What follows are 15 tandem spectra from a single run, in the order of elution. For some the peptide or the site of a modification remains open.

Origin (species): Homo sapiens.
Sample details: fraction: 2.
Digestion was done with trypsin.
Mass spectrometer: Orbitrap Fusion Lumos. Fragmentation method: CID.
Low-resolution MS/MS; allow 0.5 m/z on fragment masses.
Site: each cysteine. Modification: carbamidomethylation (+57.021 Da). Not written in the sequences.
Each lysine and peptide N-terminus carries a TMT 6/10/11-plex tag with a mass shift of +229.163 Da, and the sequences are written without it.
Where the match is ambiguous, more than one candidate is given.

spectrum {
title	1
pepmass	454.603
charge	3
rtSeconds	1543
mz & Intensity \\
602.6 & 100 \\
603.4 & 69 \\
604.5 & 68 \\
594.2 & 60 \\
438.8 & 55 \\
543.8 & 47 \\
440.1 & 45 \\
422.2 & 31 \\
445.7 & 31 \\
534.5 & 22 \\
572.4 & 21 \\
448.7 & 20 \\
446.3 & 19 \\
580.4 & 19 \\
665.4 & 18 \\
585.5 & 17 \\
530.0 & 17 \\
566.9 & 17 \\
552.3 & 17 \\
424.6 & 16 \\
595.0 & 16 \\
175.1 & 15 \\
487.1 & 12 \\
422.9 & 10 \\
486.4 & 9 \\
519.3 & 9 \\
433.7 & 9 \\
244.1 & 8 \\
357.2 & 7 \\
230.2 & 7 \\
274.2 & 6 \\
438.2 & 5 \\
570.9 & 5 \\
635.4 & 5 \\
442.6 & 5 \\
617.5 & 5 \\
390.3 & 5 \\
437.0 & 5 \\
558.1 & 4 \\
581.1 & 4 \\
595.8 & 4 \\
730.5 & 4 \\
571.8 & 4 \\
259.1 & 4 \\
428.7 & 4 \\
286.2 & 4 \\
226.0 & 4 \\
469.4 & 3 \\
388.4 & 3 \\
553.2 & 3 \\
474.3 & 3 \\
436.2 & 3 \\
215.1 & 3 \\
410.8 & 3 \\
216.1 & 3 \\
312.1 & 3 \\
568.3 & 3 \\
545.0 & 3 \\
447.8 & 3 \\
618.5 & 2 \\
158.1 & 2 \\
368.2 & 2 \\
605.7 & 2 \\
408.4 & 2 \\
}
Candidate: CEKPLTR
P(correct): 90%
Could also be: nothing close
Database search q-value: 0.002
Annotation:
- y1 +R, 175.1
- y4 +PLT, 486.4
- y4^2, 244.1
- y5^2 +K, 422.2
- b1 +C, 390.3
- b2 +E, 519.3
- b3^2 +K, 438.8
- b5^2 +PL, 543.8
- b6^2 +T, 594.2
- b6-18^2, 585.5
- y6^2 or b4^2, 487.1
- p-18^3, 448.7

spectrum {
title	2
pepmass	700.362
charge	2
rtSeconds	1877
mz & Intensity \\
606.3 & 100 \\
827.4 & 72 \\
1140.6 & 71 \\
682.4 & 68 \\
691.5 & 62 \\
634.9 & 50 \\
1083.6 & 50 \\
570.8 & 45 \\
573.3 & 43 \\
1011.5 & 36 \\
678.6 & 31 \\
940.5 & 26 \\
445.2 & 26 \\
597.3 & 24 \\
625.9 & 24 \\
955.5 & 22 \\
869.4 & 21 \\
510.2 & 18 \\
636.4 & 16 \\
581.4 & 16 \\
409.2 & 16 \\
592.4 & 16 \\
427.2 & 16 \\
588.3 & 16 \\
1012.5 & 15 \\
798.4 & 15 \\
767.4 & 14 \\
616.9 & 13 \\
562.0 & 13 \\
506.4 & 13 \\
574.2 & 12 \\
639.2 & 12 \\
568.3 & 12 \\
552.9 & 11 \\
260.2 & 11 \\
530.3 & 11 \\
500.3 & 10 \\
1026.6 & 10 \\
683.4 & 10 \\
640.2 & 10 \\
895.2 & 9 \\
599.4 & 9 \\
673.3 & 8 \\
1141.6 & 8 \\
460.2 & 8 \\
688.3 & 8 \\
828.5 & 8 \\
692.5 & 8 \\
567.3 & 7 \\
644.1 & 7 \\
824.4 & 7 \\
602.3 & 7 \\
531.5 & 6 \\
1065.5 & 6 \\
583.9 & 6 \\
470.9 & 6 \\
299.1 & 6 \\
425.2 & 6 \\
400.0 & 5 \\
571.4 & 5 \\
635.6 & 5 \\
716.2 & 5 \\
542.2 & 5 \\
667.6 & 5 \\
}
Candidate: none found

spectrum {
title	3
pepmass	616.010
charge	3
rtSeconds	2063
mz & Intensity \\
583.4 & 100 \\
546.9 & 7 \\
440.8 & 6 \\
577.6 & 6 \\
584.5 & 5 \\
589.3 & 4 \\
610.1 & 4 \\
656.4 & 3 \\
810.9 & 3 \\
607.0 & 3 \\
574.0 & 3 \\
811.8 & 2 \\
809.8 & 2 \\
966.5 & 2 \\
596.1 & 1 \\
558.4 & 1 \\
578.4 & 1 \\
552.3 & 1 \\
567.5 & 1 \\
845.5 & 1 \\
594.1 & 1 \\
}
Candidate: unidentified

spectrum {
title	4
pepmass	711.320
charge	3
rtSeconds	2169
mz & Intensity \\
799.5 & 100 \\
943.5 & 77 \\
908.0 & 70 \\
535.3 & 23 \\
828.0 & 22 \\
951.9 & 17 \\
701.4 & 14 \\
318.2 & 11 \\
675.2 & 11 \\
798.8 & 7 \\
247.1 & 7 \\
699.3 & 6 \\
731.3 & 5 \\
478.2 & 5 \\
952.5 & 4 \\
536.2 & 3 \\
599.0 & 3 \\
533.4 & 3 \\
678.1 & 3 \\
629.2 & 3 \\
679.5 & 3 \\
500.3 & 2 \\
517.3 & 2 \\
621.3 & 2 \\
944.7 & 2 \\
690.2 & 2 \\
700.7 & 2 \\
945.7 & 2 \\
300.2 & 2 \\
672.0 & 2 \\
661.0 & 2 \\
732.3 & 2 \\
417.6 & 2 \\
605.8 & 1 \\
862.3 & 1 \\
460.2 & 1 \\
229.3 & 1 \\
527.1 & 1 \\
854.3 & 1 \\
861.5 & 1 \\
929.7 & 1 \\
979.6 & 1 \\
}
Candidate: unassigned

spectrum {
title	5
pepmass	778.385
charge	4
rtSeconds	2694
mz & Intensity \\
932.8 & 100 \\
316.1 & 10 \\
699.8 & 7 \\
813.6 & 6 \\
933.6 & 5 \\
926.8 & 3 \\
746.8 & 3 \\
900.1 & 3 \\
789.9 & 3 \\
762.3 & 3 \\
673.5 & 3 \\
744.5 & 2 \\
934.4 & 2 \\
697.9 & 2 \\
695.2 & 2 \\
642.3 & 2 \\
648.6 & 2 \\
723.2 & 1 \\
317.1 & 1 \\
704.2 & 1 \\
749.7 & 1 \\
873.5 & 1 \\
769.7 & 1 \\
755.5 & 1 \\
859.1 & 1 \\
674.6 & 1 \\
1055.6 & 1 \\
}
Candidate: unidentified

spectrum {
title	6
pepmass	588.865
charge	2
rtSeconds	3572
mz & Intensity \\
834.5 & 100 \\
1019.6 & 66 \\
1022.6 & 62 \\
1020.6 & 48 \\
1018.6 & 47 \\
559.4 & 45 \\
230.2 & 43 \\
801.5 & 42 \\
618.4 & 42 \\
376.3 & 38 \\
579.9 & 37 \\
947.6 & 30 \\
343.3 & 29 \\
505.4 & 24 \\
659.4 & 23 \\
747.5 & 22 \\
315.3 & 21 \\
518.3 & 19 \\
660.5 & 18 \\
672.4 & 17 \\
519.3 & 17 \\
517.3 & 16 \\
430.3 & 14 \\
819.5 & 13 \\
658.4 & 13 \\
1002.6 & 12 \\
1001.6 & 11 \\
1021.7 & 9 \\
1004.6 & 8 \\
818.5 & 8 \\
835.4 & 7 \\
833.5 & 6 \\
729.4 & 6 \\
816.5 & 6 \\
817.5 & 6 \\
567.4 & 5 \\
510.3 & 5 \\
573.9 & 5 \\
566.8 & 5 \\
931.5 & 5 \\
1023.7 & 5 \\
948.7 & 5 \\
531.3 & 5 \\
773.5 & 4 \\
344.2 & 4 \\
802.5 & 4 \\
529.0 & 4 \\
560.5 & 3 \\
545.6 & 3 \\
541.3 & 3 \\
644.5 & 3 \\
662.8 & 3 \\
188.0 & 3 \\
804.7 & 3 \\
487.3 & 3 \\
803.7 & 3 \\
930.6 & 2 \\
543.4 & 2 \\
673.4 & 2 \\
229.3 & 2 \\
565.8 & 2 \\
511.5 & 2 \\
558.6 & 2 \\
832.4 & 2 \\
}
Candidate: not identified

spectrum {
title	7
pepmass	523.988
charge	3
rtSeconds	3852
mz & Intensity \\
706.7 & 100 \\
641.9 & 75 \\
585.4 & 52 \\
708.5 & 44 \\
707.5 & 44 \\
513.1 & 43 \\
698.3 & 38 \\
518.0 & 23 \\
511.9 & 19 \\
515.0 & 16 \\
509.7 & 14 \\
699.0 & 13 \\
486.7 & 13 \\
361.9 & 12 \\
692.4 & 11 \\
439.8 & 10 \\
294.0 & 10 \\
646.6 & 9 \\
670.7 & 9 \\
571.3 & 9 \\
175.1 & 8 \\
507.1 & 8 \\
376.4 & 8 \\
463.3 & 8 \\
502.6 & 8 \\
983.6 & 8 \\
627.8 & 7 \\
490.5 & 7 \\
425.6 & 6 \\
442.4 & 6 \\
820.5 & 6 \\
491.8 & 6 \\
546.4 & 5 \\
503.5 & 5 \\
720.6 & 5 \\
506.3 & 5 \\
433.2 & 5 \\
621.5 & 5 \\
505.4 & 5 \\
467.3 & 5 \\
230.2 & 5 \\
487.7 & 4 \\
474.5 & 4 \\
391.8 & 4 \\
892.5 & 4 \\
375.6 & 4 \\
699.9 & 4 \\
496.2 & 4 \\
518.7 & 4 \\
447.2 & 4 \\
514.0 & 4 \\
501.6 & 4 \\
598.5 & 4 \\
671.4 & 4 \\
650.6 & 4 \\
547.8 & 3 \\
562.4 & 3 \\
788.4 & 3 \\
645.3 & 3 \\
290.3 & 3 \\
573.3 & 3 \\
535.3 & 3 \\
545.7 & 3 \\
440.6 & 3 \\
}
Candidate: KYQGSFILR
P(correct): 85%
Could also be: nothing close
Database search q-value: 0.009
Annotation:
- y1 +R, 175.1
- y6, 692.4
- y7 +Q, 820.5
- y8 +Y, 983.6
- b3^2 +KYQ, 439.8
- b5^2 +GS, 511.9
- b6^2 +F, 585.4
- b7^2 +I, 641.9
- b8^2 +L, 698.3
- p-18^3, 518.0

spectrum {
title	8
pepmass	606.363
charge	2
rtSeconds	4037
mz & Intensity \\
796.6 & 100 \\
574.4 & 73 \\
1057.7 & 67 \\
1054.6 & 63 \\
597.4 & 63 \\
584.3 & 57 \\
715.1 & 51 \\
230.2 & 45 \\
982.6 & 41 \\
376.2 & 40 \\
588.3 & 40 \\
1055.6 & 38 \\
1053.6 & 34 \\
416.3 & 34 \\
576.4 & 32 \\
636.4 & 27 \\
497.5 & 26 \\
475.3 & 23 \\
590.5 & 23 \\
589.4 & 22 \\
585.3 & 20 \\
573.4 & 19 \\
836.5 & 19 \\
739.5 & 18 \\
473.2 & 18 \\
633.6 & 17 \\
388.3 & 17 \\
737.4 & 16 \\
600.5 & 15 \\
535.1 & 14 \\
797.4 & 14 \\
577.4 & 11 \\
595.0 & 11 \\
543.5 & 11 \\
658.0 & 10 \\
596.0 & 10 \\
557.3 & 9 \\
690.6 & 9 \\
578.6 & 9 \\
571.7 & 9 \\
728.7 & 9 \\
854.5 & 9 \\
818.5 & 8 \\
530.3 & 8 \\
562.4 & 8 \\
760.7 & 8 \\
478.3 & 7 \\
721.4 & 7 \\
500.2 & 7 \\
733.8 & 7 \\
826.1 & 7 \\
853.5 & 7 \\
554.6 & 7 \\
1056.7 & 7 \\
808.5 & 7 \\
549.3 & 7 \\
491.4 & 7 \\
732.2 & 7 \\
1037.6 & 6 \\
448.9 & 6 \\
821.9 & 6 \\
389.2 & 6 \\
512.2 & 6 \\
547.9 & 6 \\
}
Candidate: unknown

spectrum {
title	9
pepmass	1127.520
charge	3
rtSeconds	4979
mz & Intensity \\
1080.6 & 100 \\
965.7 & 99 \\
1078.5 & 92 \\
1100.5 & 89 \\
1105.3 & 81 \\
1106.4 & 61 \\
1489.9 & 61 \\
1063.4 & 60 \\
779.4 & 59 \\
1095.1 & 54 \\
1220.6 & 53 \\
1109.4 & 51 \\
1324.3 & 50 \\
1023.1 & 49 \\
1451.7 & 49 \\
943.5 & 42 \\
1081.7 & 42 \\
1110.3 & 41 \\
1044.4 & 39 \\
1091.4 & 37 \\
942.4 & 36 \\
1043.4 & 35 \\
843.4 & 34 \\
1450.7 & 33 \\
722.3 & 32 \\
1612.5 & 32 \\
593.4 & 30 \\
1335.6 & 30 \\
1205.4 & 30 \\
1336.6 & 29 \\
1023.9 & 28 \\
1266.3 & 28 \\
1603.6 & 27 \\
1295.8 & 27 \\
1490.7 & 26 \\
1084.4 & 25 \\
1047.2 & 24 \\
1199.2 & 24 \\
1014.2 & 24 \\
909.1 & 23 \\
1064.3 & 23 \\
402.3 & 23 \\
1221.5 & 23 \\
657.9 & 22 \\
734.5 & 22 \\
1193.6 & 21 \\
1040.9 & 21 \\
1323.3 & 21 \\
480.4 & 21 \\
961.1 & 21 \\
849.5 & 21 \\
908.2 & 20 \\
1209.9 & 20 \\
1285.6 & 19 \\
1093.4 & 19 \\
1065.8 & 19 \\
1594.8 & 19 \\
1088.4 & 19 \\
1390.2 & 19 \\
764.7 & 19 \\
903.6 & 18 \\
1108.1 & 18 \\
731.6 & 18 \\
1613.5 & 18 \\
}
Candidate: unassigned

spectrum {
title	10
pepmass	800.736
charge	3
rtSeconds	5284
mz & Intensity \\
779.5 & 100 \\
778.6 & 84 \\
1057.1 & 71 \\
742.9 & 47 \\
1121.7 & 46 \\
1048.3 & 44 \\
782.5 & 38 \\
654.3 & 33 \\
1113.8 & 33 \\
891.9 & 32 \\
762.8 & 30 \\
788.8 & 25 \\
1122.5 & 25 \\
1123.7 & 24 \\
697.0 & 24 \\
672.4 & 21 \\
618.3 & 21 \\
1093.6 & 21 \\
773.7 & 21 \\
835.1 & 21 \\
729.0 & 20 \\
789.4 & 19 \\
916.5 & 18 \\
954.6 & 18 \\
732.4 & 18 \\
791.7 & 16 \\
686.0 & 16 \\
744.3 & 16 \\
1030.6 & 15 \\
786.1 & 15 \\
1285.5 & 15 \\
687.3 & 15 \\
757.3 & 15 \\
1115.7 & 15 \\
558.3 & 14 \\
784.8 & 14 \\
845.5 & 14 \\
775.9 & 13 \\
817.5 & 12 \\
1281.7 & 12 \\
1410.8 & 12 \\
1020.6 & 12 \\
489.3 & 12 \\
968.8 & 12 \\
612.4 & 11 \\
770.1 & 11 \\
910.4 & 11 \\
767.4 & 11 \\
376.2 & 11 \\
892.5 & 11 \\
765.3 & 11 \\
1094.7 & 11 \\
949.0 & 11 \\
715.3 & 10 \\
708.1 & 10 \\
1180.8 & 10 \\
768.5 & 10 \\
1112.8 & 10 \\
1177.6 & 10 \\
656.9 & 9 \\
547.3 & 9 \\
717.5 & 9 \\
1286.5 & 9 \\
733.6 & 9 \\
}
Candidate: EDESYGYVLPNHMM(+15.99)LK
P(correct): 20%
Could also be: EDESYGYVLPNHM(+15.99)MLK (10%)
Annotation (first sequence):
- y1 +K, 376.2
- y2 +L, 489.3
- y4 +MM(+15.99), 767.4
- y7 +PNH, 1115.7
- y7^2, 558.3
- b6, 910.4
- b9 +YVL, 1285.5
- b12^2 +PNH, 817.5
- y3-18, 618.3
- b4-18, 672.4
- b9+i, 1286.5

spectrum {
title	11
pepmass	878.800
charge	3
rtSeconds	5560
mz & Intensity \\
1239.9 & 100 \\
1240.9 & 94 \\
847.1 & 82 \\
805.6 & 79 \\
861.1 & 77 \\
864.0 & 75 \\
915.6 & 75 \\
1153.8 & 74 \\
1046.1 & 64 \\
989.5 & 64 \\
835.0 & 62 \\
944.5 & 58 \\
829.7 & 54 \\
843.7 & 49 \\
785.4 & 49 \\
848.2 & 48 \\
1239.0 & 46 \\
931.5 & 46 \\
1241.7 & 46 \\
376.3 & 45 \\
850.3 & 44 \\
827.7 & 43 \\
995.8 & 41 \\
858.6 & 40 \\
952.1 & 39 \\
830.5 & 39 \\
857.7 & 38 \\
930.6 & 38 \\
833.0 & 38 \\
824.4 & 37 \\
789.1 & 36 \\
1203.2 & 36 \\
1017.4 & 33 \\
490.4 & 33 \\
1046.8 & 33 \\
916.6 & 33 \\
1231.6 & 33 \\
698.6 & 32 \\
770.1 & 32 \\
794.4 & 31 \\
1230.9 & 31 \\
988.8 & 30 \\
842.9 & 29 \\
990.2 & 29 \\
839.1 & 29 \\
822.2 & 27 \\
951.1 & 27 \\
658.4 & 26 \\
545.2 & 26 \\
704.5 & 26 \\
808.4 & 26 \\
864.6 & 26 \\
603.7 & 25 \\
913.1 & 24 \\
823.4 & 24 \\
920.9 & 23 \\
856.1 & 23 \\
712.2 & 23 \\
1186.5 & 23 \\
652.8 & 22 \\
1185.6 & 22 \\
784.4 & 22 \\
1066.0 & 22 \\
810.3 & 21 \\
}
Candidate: VSELFGGCCRPGGGPAVGGTLK
P(correct): 65%
Could also be: nothing close
Annotation:
- y1 +K, 376.3
- y5, 704.5
- y12, 1239.9
- y15^2 +CCR, 858.6
- y17^2 +GG, 915.6
- y18^2 +F, 989.5
- y21^2 +SEL, 1153.8
- b3 +VSE, 545.2
- b4 +L, 658.4
- b5 +F, 805.6
- y13^2 or b10^2, 698.6
- y12+i, 1240.9

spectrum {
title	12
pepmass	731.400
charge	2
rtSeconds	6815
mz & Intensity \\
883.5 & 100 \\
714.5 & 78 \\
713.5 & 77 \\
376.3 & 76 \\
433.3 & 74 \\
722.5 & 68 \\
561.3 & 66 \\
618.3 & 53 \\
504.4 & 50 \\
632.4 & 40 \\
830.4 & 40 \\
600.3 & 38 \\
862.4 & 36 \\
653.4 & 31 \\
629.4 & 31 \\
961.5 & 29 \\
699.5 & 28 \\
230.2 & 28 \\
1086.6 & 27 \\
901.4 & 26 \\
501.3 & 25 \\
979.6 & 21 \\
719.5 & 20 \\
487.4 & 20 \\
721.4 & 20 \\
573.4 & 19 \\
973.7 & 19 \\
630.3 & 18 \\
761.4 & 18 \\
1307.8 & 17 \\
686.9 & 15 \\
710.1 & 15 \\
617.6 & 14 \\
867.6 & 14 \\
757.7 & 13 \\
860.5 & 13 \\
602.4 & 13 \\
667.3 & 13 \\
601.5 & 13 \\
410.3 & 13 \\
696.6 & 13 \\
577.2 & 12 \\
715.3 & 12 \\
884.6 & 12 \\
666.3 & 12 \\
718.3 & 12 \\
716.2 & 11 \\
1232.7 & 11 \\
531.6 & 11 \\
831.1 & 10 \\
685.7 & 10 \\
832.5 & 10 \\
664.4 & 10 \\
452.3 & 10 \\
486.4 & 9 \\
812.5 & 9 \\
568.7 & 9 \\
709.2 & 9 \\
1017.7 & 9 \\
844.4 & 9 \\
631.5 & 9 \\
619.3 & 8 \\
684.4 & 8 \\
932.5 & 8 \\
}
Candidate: AAEEEAAAGGK
P(correct): 60%
Could also be: nothing close
Annotation:
- y1 +K, 376.3
- y2 +G, 433.3
- y4 +AG, 561.3
- y5 +A, 632.4
- y7 +EA, 832.5
- y8 +E, 961.5
- b3 +AAE, 501.3
- b4 +E, 630.3
- b6 +EA, 830.4
- b7 +A, 901.4
- b10 +AGG, 1086.6
- b7-18, 883.5
- a4, 602.4
- p-18^2, 722.5
- b4+i, 631.5
- b7-18+i, 884.6

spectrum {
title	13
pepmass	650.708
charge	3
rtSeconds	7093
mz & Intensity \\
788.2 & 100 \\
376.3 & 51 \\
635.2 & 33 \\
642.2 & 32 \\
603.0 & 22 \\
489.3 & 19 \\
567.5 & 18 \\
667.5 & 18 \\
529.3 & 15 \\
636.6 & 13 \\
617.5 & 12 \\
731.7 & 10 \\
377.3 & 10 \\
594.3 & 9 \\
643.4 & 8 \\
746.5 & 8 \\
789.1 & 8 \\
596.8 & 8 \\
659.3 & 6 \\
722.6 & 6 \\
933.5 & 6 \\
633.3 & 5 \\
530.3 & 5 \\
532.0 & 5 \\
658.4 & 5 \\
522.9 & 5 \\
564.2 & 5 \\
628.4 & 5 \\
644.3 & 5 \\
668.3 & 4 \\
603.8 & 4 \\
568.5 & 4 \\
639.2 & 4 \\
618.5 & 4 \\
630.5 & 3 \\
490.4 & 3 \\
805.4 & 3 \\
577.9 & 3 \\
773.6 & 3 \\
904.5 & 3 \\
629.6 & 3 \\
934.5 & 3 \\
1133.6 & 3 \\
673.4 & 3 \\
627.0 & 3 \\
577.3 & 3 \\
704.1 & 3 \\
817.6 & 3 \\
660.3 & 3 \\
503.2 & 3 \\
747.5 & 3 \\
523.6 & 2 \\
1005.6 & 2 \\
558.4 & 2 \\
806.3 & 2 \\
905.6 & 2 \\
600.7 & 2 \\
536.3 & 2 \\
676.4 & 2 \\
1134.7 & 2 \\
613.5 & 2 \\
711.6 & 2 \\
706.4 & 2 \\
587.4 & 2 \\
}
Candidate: unidentified

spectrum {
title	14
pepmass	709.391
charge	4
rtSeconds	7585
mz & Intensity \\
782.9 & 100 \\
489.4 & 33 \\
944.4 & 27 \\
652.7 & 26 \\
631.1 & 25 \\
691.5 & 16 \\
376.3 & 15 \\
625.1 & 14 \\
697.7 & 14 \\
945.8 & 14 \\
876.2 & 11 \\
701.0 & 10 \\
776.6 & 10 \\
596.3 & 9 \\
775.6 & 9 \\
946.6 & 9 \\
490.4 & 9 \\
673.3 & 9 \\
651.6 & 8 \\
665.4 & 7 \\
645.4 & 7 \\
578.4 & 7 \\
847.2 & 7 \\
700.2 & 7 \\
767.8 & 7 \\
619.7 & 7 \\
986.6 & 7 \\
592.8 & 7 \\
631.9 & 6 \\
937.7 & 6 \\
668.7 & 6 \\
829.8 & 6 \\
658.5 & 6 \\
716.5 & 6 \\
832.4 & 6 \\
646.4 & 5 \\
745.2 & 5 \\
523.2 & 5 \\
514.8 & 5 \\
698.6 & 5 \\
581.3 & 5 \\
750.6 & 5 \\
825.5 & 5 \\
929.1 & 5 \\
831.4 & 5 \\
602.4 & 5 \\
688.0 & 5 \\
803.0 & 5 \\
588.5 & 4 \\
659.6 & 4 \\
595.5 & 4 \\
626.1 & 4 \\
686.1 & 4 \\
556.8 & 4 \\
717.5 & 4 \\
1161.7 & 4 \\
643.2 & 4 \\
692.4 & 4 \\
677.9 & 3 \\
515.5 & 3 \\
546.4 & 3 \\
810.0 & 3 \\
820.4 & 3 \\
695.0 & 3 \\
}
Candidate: MEPEDIPTDELKDFNIIK
P(correct): 98%
Could also be: nothing close
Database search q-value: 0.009
Annotation:
- y1 +K, 376.3
- y2 +I, 489.4
- y3 +I, 602.4
- y10^2, 847.2
- y12^2 +PT, 945.8
- y12^3, 631.1
- y16^3, 782.9
- b5, 831.4
- b6 +I, 944.4
- b12^2, 929.1
- b13^2 +D, 986.6

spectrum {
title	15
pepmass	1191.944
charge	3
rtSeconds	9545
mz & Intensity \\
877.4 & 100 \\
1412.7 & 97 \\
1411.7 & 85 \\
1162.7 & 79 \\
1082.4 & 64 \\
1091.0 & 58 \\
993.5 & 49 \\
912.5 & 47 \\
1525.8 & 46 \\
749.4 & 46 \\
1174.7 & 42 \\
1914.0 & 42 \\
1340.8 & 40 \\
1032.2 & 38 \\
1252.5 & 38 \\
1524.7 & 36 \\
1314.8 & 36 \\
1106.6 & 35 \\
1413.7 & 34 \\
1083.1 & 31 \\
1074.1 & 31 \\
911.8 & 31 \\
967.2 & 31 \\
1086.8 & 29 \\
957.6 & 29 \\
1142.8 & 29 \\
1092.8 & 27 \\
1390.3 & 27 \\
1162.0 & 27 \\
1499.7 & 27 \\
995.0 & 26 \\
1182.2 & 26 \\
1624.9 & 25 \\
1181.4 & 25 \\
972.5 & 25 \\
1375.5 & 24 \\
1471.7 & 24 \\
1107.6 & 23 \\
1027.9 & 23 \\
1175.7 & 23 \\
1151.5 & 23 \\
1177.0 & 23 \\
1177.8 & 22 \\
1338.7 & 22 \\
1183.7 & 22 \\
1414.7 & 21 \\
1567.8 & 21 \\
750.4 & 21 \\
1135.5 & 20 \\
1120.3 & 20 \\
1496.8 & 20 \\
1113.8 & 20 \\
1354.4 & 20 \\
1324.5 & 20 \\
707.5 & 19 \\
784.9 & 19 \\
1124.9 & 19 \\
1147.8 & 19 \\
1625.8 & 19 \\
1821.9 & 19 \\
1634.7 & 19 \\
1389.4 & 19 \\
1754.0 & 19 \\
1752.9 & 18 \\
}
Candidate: LGGYEPLFTMSAQQPSIIPFTAQAYEELSR
P(correct): 90%
Could also be: nothing close
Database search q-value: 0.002
Annotation:
- y11, 1314.8
- y12 +P, 1411.7
- y13 +I, 1524.7
- y16 +PSI, 1821.9
- y16^2, 911.8
- b5, 749.4
- b8 +PLF, 1106.6
- b10 +TM, 1338.7
- b12 +SA, 1496.8
- b13 +Q, 1624.9
- b14 +Q, 1752.9
- b18^2, 1082.4
- b23^2, 1354.4
- b25^2 +AY, 1471.7
- b5+i, 750.4
- b8+i, 1107.6
- b13+i, 1625.8
- b14+i, 1754.0